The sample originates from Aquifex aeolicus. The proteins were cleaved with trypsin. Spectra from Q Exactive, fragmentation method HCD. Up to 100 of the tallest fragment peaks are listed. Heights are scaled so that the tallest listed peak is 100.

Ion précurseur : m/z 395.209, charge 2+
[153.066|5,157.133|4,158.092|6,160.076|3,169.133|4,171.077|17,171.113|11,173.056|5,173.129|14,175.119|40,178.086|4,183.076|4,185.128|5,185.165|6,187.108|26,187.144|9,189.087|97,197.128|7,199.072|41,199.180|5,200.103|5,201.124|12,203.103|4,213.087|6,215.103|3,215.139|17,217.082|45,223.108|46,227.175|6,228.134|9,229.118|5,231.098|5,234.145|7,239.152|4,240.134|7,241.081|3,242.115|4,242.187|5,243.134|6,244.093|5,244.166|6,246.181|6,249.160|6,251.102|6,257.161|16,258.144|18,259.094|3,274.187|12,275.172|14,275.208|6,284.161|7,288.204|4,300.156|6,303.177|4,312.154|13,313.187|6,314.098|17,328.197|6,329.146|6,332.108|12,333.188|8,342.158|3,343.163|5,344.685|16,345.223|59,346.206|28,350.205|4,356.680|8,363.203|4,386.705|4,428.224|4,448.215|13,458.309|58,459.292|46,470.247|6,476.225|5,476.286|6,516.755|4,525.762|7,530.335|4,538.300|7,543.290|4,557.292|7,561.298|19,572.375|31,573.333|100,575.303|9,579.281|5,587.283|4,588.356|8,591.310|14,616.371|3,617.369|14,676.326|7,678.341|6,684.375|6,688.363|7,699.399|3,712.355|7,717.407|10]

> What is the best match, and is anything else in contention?
DTDIAVR
Chance of being right: 99%

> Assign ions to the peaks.
* 175.119 = y1
* 274.187 = y2
* 345.223 = y3
* 458.309 = y4
* 573.333 = y5
* 217.082 = b2
* 332.108 = b3
* 158.092 = y1-17
* 257.161 = y2-17
* 328.197 = y3-17
* 199.072 = b2-18
* 314.098 = b3-18
* 189.087 = a2
* 157.133 = internal IA-28
* 171.113 = internal AV
* 185.128 = internal IA
* 201.124 = internal DI-28
* 229.118 = internal DI
* 300.156 = internal DIA

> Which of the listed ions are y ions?
y1, y2, y3, y4 and y5.

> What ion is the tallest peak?
That peak, m/z 573.333, is y5: the last 5 residues (DIAVR), charge 1+.